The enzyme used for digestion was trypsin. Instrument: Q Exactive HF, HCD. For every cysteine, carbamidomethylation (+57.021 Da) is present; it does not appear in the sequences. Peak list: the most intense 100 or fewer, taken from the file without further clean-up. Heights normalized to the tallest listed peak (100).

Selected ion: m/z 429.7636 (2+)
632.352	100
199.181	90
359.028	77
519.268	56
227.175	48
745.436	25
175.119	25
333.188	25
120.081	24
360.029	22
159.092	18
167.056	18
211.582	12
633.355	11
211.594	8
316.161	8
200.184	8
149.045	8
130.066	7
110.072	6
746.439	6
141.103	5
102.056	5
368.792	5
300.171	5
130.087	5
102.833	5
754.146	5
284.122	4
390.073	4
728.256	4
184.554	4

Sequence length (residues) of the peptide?
Residue count: 7.

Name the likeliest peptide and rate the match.
ILLWTGR
ID confidence: confident, 98%

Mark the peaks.
632.352 (y5), 199.181 (a2), 519.268 (y4), 227.175 (b2), 745.436 (y6), 175.119 (y1), 333.188 (y3), 159.092 (imm W), 633.355 (y5 isotope), 316.161 (y3-NH3), 200.184 (a2 isotope), 746.439 (y6 isotope), 300.171 (int LW)

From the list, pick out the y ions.
y1, y3, y4, y5 and y6.

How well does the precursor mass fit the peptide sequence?
From the calculated m/z, 429.7634, an error of +0.4 ppm follows.